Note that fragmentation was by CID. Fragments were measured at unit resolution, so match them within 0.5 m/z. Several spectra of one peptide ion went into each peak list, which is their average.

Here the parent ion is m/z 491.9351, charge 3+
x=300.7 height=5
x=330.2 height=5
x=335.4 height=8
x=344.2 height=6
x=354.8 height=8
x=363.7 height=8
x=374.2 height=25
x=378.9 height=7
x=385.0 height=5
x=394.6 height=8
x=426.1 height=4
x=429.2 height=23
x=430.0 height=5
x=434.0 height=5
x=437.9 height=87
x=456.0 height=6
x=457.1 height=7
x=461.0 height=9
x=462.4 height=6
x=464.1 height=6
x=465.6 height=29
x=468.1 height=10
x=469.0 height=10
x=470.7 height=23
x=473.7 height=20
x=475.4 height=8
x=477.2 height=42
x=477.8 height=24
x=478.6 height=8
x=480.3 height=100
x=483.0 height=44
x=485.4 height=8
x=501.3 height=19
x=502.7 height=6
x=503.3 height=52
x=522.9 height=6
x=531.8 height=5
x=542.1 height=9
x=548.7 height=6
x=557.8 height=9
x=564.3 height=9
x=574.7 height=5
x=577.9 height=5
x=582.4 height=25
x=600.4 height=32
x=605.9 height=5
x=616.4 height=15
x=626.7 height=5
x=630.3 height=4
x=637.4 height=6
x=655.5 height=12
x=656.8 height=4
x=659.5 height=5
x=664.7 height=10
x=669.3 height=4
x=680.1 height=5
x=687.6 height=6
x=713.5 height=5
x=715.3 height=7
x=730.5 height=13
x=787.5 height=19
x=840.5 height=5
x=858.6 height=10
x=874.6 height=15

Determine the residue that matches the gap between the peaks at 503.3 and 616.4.
The distance between the peaks is 113.1, which fits the residue mass of leucine or isoleucine (L/I), 113.1.

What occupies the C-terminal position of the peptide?
The residue is lysine (K).

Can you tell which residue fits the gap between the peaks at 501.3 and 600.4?
The separation is 99.1, consistent with valine (V) at residue mass 99.1.

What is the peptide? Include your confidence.
- VGTTAAVSGNLENIK, probability 99%

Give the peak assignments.
300.7  b7(2+)
335.4  b8-H2O(2+)
344.2  b8(2+)
374.2  y3
394.6  y7(2+)
437.9  y8(2+)
477.2  b11-H2O(2+)
501.3  b6
503.3  y4
522.9  y10(2+)
582.4  b7-H2O
600.4  b7
616.4  y5
655.5  b14-H2O(2+)
664.7  b14(2+)
730.5  y6
787.5  y7
840.5  b10-H2O
858.6  b10
874.6  y8

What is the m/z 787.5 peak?
The ion y7 accounts for m/z 787.5: the last 7 residues (GNLENIK), charge 1+.